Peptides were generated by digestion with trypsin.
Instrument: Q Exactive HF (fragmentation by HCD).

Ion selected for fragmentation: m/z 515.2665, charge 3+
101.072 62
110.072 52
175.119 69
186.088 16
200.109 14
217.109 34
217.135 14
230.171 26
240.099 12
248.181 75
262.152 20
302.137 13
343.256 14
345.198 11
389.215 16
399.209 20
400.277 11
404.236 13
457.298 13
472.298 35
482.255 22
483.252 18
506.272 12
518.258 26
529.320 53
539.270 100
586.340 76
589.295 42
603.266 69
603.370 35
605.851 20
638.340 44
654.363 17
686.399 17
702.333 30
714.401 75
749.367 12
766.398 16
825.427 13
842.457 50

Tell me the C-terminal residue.
R (arginine).

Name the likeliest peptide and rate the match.
[+229.1629]-LEGGQQVGM[+15.9949]HSR
Confidence in the match: 99%

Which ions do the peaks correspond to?
101.072 [Q immonium], 110.072 [H immonium], 175.119 [y1+], 186.088 [GQ internal], 200.109 [y3++], 230.171 [whole tag], 262.152 [y2+], 302.137 [y5++], 343.256 [b1+], 399.209 [y3+], 472.298 [b2+], 529.320 [b3+], 539.270 [y5-CH4SO+], 586.340 [b4+], 603.266 [y5+], 638.340 [y6-CH4SO+], 686.399 [a5+], 702.333 [y6+], 714.401 [b5+], 766.398 [y7-CH4SO+], 825.427 [b6-NH3+], 842.457 [b6+]

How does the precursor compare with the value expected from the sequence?
Calculation gives m/z 515.2665, hence an error of +0.1 ppm.

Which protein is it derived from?
Serine/threonine-protein kinase Nek9 (Nek9, A0A8I6AQL7), residues 931 to 942.

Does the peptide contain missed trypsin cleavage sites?
There are none.

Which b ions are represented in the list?
b1, b2, b3, b4, b5 and b6.